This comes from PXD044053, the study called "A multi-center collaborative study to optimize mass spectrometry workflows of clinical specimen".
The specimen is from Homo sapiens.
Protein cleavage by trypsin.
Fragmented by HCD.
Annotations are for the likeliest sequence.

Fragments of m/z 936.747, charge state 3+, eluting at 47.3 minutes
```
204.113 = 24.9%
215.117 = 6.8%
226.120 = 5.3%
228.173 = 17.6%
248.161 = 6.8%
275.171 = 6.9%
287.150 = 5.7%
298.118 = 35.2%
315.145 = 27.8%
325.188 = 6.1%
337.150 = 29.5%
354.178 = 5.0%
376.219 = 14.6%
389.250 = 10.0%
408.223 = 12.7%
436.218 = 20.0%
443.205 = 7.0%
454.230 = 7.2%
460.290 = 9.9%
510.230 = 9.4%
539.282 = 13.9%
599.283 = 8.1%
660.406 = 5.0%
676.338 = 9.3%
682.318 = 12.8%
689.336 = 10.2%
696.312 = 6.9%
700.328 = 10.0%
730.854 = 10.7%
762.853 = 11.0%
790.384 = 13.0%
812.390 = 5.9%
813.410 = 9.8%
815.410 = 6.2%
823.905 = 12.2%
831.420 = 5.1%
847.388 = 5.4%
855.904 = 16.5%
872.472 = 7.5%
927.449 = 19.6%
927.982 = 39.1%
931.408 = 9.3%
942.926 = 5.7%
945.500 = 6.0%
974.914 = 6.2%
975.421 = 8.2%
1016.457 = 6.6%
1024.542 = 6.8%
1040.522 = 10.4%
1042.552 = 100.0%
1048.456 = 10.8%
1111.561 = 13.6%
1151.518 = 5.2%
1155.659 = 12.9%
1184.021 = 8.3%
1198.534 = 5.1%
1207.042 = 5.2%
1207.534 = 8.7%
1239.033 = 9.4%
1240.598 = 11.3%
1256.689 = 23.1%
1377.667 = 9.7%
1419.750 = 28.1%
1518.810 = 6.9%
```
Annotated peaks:
* 275.17 = y2
* 287.15 = a2
* 298.12 = b2-NH3
* 315.15 = b2
* 376.22 = y3
* 443.21 = b3
* 539.28 = y4
* 676.34 = y5
* 689.34 = y11 2+
* 696.31 = b6-NH3
* 730.85 = y12-CH4SO 2+
* 762.85 = y12 2+
* 790.38 = y6
* 812.39 = y13 2+
* 823.91 = y14-CH4SO 2+
* 847.39 = y14-NH3 2+
* 855.90 = y14 2+
* 927.45 = y7
* 931.41 = y15 2+
* 974.91 = y16 2+
* 975.42 = y16 2+ isotope
* 1016.46 = y17-CH4SO 2+
* 1040.52 = y8
* 1048.46 = y17 2+
* 1111.56 = y9
* 1239.03 = y21-NH3 2+
* 1240.60 = y10
* 1377.67 = y11
Assignment: WQQGNVFSC[+47.9847]SVM[+15.9949]HEALHNHYTQK
Match probability: 90%
Molecular formula: C120H174N36O39S2; Monoisotopic mass: 2807.2180 Da; Matched intensity: 40%; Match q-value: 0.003; Observed mass: 2807.219 Da; Order not fixed by the main ion series: W1-Q2, G4-V6, Q22-K23